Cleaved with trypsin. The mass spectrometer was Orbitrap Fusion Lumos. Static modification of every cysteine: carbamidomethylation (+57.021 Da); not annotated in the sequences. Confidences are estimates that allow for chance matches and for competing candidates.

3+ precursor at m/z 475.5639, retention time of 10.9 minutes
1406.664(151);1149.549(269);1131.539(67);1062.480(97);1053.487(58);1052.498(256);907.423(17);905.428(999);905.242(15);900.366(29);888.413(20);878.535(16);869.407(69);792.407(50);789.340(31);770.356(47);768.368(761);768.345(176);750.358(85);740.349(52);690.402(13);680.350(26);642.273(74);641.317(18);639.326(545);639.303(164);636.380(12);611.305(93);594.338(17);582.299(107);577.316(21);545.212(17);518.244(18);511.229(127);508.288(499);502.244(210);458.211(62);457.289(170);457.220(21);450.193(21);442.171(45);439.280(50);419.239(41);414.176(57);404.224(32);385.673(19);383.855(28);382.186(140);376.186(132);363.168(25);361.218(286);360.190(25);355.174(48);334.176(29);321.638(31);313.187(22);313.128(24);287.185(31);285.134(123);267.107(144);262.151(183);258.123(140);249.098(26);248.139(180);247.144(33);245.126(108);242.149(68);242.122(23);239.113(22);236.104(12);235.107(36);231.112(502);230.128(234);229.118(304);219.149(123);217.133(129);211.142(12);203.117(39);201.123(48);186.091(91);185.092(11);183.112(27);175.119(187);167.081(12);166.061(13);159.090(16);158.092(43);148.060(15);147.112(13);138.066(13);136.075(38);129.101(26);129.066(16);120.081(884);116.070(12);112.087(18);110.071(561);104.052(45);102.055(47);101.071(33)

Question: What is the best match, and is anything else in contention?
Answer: QFPFHEMFVSR
Conf.: confident, 99%

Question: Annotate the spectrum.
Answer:
| m/z | ion |
|---|---|
| 175.119 | y1 |
| 262.151 | y2 |
| 361.218 | y3 |
| 508.288 | y4 |
| 639.326 | y5 |
| 768.368 | y6 |
| 905.428 | y7 |
| 1052.498 | y8 |
| 1149.549 | y9 |
| 383.855 | y9 3+ |
| 158.092 | y1-NH3 |
| 245.126 | y2-NH3 |
| 750.358 | y6-H2O |
| 518.244 | y8-NH3 2+ |
| 1131.539 | y9-H2O |
| 258.123 | b2-H2O |
| 355.174 | b3-H2O |
| 502.244 | b4-H2O |
| 639.303 | b5-H2O |
| 768.345 | b6-H2O |
| 900.366 | b7-NH3 |
| 450.193 | b7-H2O 2+ |
| 101.071 | a1 |
| 248.139 | a2 |
| 219.149 | internal-FV-CO |
| 239.113 | internal-HE-CO |
| 247.144 | internal-FV |
| 249.098 | internal-HE-H2O |
| 267.107 | internal-HE |
| 285.134 | internal-FH |
| 334.176 | internal-FVS |
| 382.186 | internal-PFH |
| 414.176 | internal-FHE |
| 511.229 | internal-PFHE |
| 642.273 | internal-PFHEM |
| 789.340 | internal-PFHEMF |
| 102.055 | immonium E |
| 104.052 | immonium M |
| 110.071 | immonium H |
| 112.087 | immonium R-NH3 |
| 120.081 | immonium F |